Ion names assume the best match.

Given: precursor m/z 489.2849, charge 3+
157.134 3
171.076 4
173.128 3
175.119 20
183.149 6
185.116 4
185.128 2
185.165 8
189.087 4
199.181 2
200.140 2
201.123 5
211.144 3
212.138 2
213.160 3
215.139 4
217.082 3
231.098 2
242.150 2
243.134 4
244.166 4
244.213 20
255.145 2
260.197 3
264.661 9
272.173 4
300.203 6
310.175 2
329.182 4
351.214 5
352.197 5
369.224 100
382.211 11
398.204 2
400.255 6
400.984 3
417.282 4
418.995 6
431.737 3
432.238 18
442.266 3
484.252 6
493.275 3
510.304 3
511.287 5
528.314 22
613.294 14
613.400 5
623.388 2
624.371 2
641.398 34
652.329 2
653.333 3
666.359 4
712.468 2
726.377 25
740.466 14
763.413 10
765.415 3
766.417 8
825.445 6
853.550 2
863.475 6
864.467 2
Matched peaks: y1+ +R = 175.119 | y2+ +P = 272.173 | y3+ +P = 369.224 | y3++ = 185.116 | y4+ +D = 484.252 | y5+ +E = 613.294 | y6+ +I = 726.377 | y7+ +V = 825.445 | b2+ +KA = 200.140 | b4+ +SI = 400.255 | b5+ +Q = 528.314 | b5++ = 264.661 | b6+ +I = 641.398 | b7+ +V = 740.466 | b8+ +I = 853.550 | y2-NH3+ = 255.145 | y3-H2O+ = 351.214 | y3-NH3+ = 352.197 | b5-H2O+ = 510.304 | b5-NH3+ = 511.287 | b6-H2O+ = 623.388 | b6-NH3+ = 624.371 | a6+ = 613.400 | a7+ = 712.468 | internal SI-CO = 173.128 | internal IV-CO = 185.165 | internal SI = 201.123 | internal IV = 213.160 | internal IE-CO = 215.139 | internal IQ = 242.150 | internal IE = 243.134 | internal SIQ = 329.182 | internal SIQI = 442.266
Leading candidate: KASIQIVIEDPPR
Probability correct: 0.99
Next best: n/a
Modifications: none; Calculated monoisotopic mass: 1464.8300 Da; Intensity explained: 68%; Bond coverage: 10 of 12; Organism: Entamoeba histolytica; Neutral mass: 1464.833 Da; Residues whose order the peaks leave open: K1-A2, S3-I4

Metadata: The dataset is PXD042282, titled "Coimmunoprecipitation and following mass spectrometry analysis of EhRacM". Organism(s): Entamoeba histolytica HM-1:IMSS. Recorded for this sample: strain: HM-1:IMSS; material: trophozoites; genotype: empty vector (pEhEx-HA mock); treatment: DSP crosslinking; medium: BIS medium; extract: anti-HA co-immunoprecipitation eluate. The proteins underwent trypsin digestion. The instrument was Orbitrap Fusion Lumos.